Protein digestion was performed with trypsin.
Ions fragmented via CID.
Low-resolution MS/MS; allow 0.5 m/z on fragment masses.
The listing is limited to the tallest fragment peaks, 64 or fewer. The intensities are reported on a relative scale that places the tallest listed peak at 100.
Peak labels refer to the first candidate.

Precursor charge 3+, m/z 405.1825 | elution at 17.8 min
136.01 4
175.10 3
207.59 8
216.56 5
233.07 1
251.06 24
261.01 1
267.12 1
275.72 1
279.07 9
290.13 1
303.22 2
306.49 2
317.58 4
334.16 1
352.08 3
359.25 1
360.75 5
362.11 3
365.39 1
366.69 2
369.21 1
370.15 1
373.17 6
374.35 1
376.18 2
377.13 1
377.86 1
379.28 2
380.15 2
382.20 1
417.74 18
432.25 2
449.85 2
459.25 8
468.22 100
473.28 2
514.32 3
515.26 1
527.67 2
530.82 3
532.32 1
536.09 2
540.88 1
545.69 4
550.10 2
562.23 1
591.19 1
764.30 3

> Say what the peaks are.
175.10 → y1
303.22 → y2
317.58 → y5(2+)
417.74 → y7(2+)
468.22 → y8(2+)
279.07 → b2
380.15 → b3
373.17 → y6-18(2+)
459.25 → y8-18(2+)
362.11 → b3-18
764.30 → b7-18
251.06 → a2
352.08 → a3
136.01 → imm Y

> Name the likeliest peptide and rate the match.
DYTAESDEKR (0.99)

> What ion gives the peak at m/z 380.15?
The annotation at m/z 380.15 is b3, which stands for the first 3 residues (DYT), charge 1+.

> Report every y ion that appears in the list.
y1, y2, y5, y7 and y8.